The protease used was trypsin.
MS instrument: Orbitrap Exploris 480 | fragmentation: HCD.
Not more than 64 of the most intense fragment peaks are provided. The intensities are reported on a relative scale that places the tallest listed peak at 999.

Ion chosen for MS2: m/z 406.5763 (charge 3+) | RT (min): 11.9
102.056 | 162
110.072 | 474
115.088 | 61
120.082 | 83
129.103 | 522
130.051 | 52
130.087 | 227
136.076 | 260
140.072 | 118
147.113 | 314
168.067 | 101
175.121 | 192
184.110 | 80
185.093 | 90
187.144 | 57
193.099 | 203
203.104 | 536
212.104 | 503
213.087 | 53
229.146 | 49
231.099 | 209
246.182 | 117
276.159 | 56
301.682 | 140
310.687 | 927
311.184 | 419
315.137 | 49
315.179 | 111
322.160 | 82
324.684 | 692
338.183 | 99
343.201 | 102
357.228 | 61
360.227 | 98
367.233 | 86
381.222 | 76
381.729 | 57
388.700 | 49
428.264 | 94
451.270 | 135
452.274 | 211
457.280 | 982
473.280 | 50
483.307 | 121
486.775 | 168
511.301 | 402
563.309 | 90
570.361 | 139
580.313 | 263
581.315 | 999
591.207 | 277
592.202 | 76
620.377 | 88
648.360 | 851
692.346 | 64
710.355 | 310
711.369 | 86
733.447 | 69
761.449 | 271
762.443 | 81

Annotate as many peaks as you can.
y4 = 457.28, b6 = 648.36, b6++ = 324.68, y1-H2O = 129.10, imm. H = 110.07, b5 = 511.30, y1 = 147.11, b7 = 761.45, y1-NH3 = 130.09, y8++ = 452.27, b9++ = 486.78, y5 = 570.36, a5 = 483.31, y2 = 246.18, b3 = 315.18, y3-NH3 = 343.20, y3 = 360.23, b7++ = 381.22, a7 = 733.45, y4++ = 229.15

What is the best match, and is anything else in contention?
GTRPVHIPNVK (firm)

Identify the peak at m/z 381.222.
m/z 381.222 is b7++: the first 7 residues (GTRPVHI), charge 2+.

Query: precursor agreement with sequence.
Referenced to the computed m/z of 406.5753, the error is +2.5 ppm.

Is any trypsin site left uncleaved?
No missed cleavages.